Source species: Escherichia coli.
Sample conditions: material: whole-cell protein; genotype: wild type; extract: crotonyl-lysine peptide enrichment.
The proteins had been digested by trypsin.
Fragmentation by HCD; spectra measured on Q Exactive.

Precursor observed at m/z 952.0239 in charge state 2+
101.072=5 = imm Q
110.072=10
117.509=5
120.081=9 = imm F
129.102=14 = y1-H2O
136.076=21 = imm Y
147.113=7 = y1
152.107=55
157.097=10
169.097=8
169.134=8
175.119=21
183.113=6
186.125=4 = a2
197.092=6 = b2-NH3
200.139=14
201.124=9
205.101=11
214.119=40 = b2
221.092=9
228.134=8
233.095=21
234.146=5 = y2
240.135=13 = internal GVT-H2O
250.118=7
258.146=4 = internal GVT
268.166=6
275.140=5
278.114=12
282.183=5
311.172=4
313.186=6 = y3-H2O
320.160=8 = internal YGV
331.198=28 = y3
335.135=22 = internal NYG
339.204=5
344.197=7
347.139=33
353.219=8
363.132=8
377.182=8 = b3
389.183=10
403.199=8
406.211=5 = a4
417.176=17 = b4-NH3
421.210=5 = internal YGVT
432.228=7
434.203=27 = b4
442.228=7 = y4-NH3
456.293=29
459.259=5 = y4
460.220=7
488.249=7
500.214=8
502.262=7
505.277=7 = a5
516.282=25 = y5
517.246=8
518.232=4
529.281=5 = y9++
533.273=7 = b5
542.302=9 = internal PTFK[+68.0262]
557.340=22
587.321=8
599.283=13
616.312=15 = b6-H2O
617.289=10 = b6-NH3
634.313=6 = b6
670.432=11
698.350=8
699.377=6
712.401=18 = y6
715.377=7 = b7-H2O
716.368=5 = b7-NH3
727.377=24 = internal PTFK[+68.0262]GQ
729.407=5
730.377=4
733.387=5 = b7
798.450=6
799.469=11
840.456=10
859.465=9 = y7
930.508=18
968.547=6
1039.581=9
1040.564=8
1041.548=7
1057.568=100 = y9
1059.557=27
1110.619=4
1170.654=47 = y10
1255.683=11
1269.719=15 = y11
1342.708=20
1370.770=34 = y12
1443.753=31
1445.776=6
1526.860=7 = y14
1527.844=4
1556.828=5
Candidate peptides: {"VNYGVTVLPTFK[+68.0262]GQPSK": 0.90}
Elemental formula: C89H139N21O25; Theoretical neutral mass: 1902.0251 Da; Precursor error: +4.3 ppm; Backbone bonds with an ion: 14 of 16; Observed mass: 1902.033 Da; Order not shown by the fragments: V1-N2, P9-T10